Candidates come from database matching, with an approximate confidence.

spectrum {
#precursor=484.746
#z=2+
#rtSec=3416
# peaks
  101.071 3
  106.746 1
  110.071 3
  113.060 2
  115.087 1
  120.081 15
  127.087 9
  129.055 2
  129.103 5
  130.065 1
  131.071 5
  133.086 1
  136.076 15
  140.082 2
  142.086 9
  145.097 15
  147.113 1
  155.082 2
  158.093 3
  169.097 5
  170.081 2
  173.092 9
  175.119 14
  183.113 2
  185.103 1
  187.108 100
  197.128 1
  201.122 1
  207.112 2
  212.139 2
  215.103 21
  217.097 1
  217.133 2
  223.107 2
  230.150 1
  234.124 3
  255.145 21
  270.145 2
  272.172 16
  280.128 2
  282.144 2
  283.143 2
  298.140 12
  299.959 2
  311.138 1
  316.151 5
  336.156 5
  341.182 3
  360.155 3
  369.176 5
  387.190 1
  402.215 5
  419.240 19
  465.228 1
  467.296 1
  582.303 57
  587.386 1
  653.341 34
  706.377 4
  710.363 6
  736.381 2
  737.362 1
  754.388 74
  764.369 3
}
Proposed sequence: N[+0.9840]VTAYFPR (99%)
Chemical formula: C45H65N11O13; Monoisotopic mass: 967.4763 Da; Cleavages seen: 6 of 7; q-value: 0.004; From protein: Maltase-glucoamylase (MGAM, O43451); Taxon: Homo sapiens; Precursor neutral mass: 967.477 Da; Stretches of unproven order: N1-V2
Assigned peaks: 120.081 is immonium F; 136.076 is immonium Y; 145.097 is internal-TA-CO; 155.082 is internal-TA-H2O; 158.093 is y1-NH3+; 173.092 is internal-TA; 175.119 is y1+; 183.113 is internal-VT-H2O; 187.108 is a2+; 201.122 is internal-VT; 215.103 is b2+; 255.145 is y2-NH3+; 272.172 is y2+; 283.143 is y4-NH3++; 298.140 is b3-H2O+; 311.138 is internal-YF; 316.151 is b3+; 336.156 is internal-TAY; 369.176 is b4-H2O+; 387.190 is b4+; 402.215 is y3-NH3+; 419.240 is y3+; 582.303 is y4+; 653.341 is y5+; 736.381 is y6-H2O+; 737.362 is y6-NH3+; 754.388 is y6+

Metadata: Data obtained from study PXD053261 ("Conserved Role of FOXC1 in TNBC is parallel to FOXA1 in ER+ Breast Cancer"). Sampled organism(s): Homo sapiens. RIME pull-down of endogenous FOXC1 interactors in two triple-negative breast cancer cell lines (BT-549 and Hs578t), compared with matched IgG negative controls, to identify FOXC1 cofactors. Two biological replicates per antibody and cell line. Experimental condition: strain: BT-549; material: cells (chromatin lysate); health: triple-negative breast cancer; medium: RPMI 1640 with 10% FBS; treatment: IgG control pull-down; extract: RIME immunoprecipitation, on-bead tryptic digest. Proteins were digested with trypsin. Fragmentation was carried out by HCD, with Q Exactive HF as the instrument.